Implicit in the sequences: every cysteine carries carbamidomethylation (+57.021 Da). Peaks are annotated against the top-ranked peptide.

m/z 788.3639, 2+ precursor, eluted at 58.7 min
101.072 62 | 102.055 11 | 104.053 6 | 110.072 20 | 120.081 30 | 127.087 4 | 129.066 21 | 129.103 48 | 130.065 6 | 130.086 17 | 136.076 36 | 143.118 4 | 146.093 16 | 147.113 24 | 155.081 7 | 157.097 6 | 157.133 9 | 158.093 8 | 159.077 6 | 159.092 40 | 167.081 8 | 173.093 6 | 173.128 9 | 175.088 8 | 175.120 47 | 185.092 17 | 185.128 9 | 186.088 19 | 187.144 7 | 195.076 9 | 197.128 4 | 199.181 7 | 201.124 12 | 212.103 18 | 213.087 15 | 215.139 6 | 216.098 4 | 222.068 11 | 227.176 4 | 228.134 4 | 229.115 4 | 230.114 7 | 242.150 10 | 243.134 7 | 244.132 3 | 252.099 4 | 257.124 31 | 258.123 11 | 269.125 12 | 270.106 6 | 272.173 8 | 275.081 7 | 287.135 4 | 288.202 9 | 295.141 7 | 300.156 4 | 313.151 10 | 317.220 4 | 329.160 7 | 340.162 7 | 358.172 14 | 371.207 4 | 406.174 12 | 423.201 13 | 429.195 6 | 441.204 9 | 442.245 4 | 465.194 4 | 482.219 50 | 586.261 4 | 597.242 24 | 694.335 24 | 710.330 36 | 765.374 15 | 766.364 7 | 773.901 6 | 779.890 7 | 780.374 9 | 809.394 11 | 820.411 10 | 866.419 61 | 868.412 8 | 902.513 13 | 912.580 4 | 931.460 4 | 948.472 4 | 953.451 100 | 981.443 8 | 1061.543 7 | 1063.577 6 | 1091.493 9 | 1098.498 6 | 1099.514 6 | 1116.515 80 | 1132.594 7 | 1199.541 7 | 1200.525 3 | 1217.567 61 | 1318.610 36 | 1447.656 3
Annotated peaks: 175.120: y1, 482.219: y3, 597.242: y4, 710.330: y5, 809.394: y6, 866.419: y7, 953.451: y8, 1116.515: y9, 1217.567: y10, 1318.610: y11, 129.066: b2, 257.124: b3, 358.172: b4, 158.093: y1-NH3, 465.194: y3-NH3, 1098.498: y9-H2O, 1200.525: y10-NH3, 340.162: b4-H2O, 101.072: a2, 129.103: internal GV-CO, 157.097: internal GV, 186.088: internal GQ, 212.103: internal QT-H2O, 230.114: internal QT, 269.125: internal GQT-H2O, 287.135: internal GQT, 120.081: immonium F, 136.076: immonium Y
Top hit: AGQTTYSGVIDCFR with an M+1 precursor, strong
PTMs: only the fixed ones
Elemental formula: C67H103N19O23S
Theoretical neutral mass: 1573.7195 Da
Backbone bonds with an ion: 11 of 13
Precursor neutral mass: 1574.713 Da (M+1 peak)
Order not shown by the fragments: A1-G2, C12-F13
Probably co-isolated: AIWAALQTQTSNAAK (2+), giving 147.113: y1, 185.128: b2, 371.207: b3, 442.245: b4, 820.411: y8, 948.472: y9, 1132.594: y11

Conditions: Sample organism: Homo sapiens. The sample: material: liver tissue; method: LC-MS/MS, Q Exactive HF. The proteins were cleaved with trypsin. Fragment ions were generated by HCD.